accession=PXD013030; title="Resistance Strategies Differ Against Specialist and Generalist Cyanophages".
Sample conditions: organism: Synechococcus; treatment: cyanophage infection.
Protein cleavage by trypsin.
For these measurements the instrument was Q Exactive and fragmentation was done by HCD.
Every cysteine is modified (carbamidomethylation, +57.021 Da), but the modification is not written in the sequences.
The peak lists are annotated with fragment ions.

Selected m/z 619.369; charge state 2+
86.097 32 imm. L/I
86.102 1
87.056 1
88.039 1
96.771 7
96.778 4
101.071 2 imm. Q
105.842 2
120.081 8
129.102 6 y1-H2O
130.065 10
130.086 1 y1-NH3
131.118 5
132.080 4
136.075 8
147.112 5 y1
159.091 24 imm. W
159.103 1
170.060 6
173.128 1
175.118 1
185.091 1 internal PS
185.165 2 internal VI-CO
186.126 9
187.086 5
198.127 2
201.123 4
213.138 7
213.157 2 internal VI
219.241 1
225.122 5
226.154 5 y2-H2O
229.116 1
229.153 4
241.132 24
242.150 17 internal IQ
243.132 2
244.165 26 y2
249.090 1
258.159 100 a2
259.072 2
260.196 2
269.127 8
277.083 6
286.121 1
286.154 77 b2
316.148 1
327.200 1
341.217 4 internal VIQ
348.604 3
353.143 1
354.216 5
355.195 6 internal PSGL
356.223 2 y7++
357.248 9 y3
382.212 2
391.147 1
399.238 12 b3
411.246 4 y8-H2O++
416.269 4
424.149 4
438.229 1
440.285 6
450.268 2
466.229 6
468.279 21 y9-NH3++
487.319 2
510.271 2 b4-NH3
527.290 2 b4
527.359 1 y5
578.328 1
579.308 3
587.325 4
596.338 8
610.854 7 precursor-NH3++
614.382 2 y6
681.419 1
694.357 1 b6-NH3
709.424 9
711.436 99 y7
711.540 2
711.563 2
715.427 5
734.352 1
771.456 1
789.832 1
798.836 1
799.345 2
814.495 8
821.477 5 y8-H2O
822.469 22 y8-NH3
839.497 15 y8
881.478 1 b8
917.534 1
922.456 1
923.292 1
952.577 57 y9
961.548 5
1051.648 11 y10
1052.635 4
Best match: WVIQPSGLLPK
P(correct): 99%
Modified residues: none | Calculated monoisotopic mass: 1236.7230 Da | Explained intensity: 70% | Cleavages seen: 9 of 10